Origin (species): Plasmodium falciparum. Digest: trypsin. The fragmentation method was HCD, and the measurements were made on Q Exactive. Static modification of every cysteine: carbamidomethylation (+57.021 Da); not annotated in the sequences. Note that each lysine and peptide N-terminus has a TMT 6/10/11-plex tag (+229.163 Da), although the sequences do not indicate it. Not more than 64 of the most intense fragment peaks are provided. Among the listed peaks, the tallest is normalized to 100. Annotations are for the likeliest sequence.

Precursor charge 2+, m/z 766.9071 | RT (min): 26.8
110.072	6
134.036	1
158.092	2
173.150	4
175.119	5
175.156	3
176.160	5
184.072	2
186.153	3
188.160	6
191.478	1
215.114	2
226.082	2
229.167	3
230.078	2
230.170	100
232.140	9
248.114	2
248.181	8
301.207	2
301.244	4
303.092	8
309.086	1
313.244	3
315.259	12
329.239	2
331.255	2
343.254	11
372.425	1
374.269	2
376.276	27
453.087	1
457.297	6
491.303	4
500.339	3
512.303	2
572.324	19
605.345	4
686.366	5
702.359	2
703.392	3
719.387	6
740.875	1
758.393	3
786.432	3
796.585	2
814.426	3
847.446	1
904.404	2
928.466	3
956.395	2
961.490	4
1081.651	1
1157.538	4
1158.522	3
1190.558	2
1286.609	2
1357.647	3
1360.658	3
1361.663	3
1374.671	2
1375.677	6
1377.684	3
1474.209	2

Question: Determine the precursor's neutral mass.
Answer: 1531.800 Da. Working: subtract the proton mass 1.00728 from the m/z, then multiply by 2.

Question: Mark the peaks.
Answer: 230.17 [cleaved tag]; 376.28 [y1]; 572.32 [b3]; 315.26 [a1]; 343.25 [b1]; 719.39 [y4]; 457.30 [b2]; 686.37 [b4]; 605.35 [y3]; 491.30 [y2]; 1157.54 [b8]; 961.49 [y6]; 814.43 [b5]; 786.43 [a5]; 928.47 [b6]; 758.39 [parent-NH3^2]; 1190.56 [y8]; 702.36 [y4-NH3]; 847.45 [y5]

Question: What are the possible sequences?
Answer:
1. INDNQNNDK: 0.99

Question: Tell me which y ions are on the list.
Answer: y1, y2, y3, y4, y5, y6 and y8.

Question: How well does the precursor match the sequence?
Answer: With a calculated m/z of 766.9071, the error comes to 0.0 ppm.

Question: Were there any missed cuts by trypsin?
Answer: Zero.